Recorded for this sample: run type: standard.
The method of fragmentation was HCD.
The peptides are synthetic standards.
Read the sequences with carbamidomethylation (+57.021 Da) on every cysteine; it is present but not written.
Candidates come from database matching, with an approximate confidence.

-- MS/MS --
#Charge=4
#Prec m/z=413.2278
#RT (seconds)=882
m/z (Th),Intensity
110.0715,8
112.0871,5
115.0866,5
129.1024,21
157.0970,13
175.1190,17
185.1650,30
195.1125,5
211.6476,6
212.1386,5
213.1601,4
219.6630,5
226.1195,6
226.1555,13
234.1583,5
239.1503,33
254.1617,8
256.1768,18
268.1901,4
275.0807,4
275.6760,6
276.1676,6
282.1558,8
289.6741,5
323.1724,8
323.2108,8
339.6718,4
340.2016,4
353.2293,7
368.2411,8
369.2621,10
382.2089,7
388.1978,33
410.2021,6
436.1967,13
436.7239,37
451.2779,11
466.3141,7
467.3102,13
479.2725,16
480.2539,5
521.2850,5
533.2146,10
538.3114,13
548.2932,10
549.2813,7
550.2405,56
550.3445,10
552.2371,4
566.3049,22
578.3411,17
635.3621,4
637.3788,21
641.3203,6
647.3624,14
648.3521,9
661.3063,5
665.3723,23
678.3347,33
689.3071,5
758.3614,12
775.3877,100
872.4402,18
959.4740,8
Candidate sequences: {"LVRPPQSPPKNCTR": "very high"}
Monoisotopic mass: 1648.8831 Da
Precursor mass error: -0.6 ppm
Share of listed intensity explained: 60%
Bond coverage: 11 of 13
What each peak is: 175.1190 -> y1+, 276.1676 -> y2+, 436.1967 -> y3+, 550.2405 -> y4+, 678.3347 -> y5+, 339.6718 -> y5++, 775.3877 -> y6+, 388.1978 -> y6++, 872.4402 -> y7+, 436.7239 -> y7++, 959.4740 -> y8+, 641.3203 -> y11++, 213.1601 -> b2+, 369.2621 -> b3+, 466.3141 -> b4+, 533.2146 -> y4-NH3+, 661.3063 -> y5-NH3+, 758.3614 -> y6-NH3+, 185.1650 -> a2+, 195.1125 -> PP internal, 226.1195 -> PQ internal, 226.1555 -> PK internal, 254.1617 -> RP internal, 256.1768 -> VR internal, 275.0807 -> NC internal, 323.1724 -> PPQ internal, 323.2108 -> PPK internal, 353.2293 -> VRP internal, 410.2021 -> PPQS internal, 479.2725 -> RPPQ internal, 112.0871 -> imm R-NH3